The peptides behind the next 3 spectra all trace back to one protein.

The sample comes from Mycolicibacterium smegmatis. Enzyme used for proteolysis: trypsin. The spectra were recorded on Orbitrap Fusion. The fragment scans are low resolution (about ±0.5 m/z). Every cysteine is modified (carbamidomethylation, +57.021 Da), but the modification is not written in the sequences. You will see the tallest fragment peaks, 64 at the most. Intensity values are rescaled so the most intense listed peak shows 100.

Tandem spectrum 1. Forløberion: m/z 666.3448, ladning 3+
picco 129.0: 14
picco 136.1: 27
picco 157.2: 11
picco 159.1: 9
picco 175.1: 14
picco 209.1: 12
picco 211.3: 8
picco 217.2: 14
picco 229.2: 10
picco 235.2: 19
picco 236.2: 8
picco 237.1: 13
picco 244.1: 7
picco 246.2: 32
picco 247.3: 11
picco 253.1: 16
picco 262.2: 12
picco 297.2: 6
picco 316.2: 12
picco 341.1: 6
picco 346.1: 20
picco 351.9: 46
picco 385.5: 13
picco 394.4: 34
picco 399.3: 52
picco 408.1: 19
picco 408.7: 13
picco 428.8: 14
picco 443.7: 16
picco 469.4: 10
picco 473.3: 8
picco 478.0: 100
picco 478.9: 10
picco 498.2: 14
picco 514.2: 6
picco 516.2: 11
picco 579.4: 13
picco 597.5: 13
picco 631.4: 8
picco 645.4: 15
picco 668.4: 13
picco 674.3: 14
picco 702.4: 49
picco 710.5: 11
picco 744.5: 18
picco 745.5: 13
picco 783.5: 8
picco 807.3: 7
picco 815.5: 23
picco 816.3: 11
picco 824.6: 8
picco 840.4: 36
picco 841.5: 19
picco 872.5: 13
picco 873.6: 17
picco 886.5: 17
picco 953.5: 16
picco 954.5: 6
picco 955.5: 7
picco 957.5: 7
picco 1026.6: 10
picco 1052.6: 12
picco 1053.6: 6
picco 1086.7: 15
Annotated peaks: 262.2 y2 +DK, 399.3 y3 +H, 597.5 y5 +VV, 668.4 y6 +A, 783.5 y7 +D, 840.4 y8 +G, 953.5 y9 +L, 237.1 b2 +VH, 516.2 b5 +AHA, 631.4 b6 +D, 316.2 b6(2+), 702.4 b7 +A, 351.9 b7(2+), 815.5 b8 +I, 886.5 b9 +A, 443.7 b9(2+), 244.1 y2-18, 955.5 b10-18, 209.1 a2, 498.2 y4 or b5-18, 579.4 b12(2+) or y5-18, 816.3 b8 isotope, 841.5 y8 isotope, 954.5 y9 isotope
Best hit: VHAHADAIASALGDAVVHDK (99%)

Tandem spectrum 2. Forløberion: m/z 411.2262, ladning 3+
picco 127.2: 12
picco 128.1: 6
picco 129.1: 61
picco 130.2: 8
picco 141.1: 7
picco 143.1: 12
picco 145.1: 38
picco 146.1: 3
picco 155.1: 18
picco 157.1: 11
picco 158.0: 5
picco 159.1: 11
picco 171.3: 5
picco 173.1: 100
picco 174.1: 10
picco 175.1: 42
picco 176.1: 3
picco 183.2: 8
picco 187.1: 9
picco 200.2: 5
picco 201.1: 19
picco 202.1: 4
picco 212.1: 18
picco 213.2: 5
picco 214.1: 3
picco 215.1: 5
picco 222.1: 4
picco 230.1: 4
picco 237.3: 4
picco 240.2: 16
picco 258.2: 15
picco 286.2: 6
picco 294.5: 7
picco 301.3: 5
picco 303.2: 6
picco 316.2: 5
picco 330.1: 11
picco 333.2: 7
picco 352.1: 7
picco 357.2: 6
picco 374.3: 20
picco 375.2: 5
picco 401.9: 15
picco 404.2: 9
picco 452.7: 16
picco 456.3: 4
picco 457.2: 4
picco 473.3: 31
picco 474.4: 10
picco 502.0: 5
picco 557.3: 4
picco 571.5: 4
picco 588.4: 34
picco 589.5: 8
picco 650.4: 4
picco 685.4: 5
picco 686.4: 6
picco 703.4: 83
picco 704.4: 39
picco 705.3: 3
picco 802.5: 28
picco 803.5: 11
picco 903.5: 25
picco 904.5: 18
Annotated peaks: 175.1 y1 +R, 303.2 y2 +K, 374.3 y3 +A, 473.3 y4 +V, 237.3 y4(2+), 588.4 y5 +D, 703.4 y6 +D, 802.5 y7 +V, 401.9 y7(2+), 903.5 y8 +T, 452.7 y8(2+), 502.0 y9(2+) +V, 173.1 b2 +AT, 230.1 b3 +G, 157.1 y1-18, 286.2 y2-17, 571.5 y5-17, 685.4 y6-18, 686.4 y6-17, 155.1 b2-18, 212.1 b3-18, 145.1 a2, 375.2 y3 isotope, 474.4 y4 isotope, 589.5 y5 isotope, 704.4 y6 isotope, 803.5 y7 isotope, 904.5 y8 isotope
Best hit: ATGVTVDDVAKR (99%)

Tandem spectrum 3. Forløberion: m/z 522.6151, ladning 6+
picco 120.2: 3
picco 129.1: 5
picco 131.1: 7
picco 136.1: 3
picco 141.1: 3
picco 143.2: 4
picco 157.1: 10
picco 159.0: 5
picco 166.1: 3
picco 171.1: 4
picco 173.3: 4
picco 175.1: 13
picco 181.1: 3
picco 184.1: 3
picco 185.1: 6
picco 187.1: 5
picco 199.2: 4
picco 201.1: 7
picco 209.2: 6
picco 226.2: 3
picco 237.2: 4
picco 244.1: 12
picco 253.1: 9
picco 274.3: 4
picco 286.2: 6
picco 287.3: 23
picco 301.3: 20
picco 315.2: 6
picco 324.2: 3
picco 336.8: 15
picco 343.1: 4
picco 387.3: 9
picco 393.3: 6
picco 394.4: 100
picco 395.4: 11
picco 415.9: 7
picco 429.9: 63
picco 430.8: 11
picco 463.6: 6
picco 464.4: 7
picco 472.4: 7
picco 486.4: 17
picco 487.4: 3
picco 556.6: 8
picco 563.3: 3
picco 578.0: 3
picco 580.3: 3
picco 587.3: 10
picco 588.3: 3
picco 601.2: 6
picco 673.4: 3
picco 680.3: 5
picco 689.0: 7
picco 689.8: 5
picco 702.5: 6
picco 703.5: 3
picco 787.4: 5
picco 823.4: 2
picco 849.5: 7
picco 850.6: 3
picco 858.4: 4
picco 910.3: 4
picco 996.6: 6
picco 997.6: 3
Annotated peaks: 175.1 y1 +R, 274.3 y2 +V, 387.3 y3 +L, 486.4 y4 +V, 244.1 y4(2+), 587.3 y5 +T, 702.5 y6 +D, 849.5 y7 +F, 996.6 y8 +F, 393.3 b3 +RVH, 464.4 b4 +A, 301.3 b5(2+) +H, 336.8 b6(2+) +A, 787.4 b7 +D, 394.4 b7(2+), 858.4 b8 +A, 429.9 b8(2+), 157.1 y1-18, 556.6 b11-18(2+), 487.4 y4 isotope, 588.3 y5 isotope, 703.5 y6 isotope, 850.6 y7 isotope, 997.6 y8 isotope
Best hit: RVHAHADAIASALGDAVVHDKFFDTVLVR (99%)

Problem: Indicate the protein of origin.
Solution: Glycine dehydrogenase (decarboxylating) (gcvP, A0QYF7).

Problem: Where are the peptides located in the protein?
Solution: RVHAHADAIASALGDAVVHDKFFDTVLVR (368-396), VHAHADAIASALGDAVVHDK (369-388), ATGVTVDDVAKR (811-822).

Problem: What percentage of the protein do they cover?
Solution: They account for 41 of the protein's 946 residues (4%).